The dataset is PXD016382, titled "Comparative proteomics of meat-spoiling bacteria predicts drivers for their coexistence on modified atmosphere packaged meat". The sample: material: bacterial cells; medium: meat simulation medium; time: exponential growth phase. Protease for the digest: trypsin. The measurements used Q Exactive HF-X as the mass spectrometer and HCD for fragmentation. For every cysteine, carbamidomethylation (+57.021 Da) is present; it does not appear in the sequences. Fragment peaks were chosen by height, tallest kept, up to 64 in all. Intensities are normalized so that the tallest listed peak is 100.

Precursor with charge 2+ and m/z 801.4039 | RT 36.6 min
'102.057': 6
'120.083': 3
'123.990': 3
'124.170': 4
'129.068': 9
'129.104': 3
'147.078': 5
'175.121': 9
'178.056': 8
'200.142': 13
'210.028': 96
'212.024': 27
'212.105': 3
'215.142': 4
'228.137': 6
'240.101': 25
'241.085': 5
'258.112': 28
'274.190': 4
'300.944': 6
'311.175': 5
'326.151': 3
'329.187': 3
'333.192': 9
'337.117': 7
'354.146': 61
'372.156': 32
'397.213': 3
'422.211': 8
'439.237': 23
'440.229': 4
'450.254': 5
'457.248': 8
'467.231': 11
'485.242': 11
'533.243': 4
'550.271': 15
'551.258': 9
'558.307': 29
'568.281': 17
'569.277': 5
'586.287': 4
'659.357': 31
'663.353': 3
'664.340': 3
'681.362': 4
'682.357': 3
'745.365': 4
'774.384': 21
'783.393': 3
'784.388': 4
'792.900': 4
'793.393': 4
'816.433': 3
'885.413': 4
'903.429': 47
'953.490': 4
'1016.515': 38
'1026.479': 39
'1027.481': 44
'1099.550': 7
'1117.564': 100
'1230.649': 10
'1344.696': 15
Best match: EQNITLEDTPQGTR (prob. 0.99)
Modified residues: none; Elemental formula: C65H108N20O27; Calculated monoisotopic mass: 1600.7693 Da; Backbone bonds with an ion: 10 of 13; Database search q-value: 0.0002; Organism: Brochothrix thermosphacta; Stretches of unproven order: E1-Q2, P10-Q11, G12-T13
Explained peaks:
175.12 → y1
333.19 → y3
558.31 → y5
659.36 → y6
774.38 → y7
903.43 → y8
1016.52 → y9
1117.56 → y10
1230.65 → y11
1344.70 → y12
258.11 → b2
372.16 → b3
485.24 → b4
586.29 → b5
885.41 → y8-H2O
1099.55 → y10-H2O
664.34 → y12-NH3^2+
240.10 → b2-H2O
241.09 → b2-NH3
354.15 → b3-H2O
467.23 → b4-H2O
568.28 → b5-H2O
681.36 → b6-H2O
682.36 → b6-NH3
1026.48 → b9-H2O
1027.48 → b9-NH3
102.06 → a1
457.25 → a4
200.14 → NI-CO internal
215.14 → IT internal
228.14 → NI internal
311.18 → NIT-H2O internal
329.19 → NIT internal